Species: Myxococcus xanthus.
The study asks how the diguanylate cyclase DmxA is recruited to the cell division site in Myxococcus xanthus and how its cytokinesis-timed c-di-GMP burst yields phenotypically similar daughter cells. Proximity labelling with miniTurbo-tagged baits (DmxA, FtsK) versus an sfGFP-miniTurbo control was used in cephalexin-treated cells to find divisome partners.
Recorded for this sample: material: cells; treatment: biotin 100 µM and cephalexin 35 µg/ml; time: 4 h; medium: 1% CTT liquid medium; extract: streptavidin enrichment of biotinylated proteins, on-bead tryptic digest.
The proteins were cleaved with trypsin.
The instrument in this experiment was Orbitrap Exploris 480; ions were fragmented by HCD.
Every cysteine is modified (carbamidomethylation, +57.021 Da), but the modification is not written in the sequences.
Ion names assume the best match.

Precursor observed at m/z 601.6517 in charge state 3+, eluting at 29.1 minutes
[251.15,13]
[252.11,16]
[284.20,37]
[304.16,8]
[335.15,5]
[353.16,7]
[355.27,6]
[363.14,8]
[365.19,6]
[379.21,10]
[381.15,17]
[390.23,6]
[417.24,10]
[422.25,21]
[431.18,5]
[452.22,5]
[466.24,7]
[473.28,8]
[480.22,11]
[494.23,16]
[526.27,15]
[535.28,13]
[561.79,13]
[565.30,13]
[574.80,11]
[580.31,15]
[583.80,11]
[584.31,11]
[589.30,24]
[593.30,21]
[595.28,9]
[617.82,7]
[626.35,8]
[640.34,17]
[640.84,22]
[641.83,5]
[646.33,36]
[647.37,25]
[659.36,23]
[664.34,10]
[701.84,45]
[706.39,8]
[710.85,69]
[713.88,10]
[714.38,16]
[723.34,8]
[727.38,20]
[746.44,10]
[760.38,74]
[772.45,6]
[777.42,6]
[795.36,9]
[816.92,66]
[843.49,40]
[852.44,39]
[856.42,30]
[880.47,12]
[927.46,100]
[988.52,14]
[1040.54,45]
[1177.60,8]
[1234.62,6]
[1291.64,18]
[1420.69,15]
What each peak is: 304.16 y2; 417.24 y3; 580.31 y4; 727.38 y5; 856.42 y6; 927.46 y7; 1040.54 y8; 1177.60 y9; 589.30 y9^2+; 1234.62 y10; 617.82 y10^2+; 1291.64 y11; 646.33 y11^2+; 1420.69 y12; 710.85 y12^2+; 760.38 y13^2+; 816.92 y14^2+; 852.44 y15^2+; 284.20 b3; 626.35 b7; 701.84 y12-H2O^2+; 252.11 int(GGH); 365.19 int(GGHI); 379.21 int(GHIA); 381.15 int(EGGH)
First choice: VALVEGGHIAEFYLER
Confidence in the match: 99%
Modifications: none
Formula: C83H127N21O24
Calculated monoisotopic mass: 1801.9363 Da
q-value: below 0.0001
Residues the ladder does not order: E15-R16
Further peaks fit a co-eluting peptide: LHTPHGPVETPIFMPVGTVGSVK (4+, m/z 600.82): 251.15 b2; 390.23 y4; 647.37 y7; 746.44 y8; 843.49 y9